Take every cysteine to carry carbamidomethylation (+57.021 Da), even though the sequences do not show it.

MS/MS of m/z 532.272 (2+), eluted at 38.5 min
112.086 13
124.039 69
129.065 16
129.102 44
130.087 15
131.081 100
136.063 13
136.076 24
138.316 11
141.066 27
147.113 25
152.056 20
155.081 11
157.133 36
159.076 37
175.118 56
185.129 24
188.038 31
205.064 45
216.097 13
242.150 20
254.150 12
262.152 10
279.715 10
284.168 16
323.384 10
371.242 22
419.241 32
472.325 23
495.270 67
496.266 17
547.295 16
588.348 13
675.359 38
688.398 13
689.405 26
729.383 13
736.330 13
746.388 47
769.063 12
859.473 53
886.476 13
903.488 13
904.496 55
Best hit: GM[+15.9949]LAQQPFR, probability 0.99
Chemical formula: C46H74N14O13S
Matched intensity: 28%
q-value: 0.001
Protein: Carboxypeptidase G2 (CPDG2) (Rmet_0024, Q1LSG6)
Protein positions: 138-146
Species: Cupriavidus metallidurans
Order not fixed by the main ion series: G1-M2, P7-F8
Peak annotations:
immonium R-NH3	112.086
b2-CH4SO+	141.066
y1+	175.118
b2+	205.064
b3-CH4SO+	254.150
y3+	419.241
y4+	547.295
y5+	675.359
y6+	746.388
y7+	859.473

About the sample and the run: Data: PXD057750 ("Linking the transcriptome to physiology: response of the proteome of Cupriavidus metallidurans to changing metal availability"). The sample derives from Cupriavidus metallidurans CH34. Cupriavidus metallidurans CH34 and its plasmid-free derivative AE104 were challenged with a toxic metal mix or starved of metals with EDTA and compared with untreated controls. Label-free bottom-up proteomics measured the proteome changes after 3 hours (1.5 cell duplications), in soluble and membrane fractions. Conditions of this sample: medium: Tris-buffered mineral salt medium with sodium gluconate. Enzyme: trypsin. Tandem mass spectra were obtained on Orbitrap Exploris 480 by means of HCD fragmentation.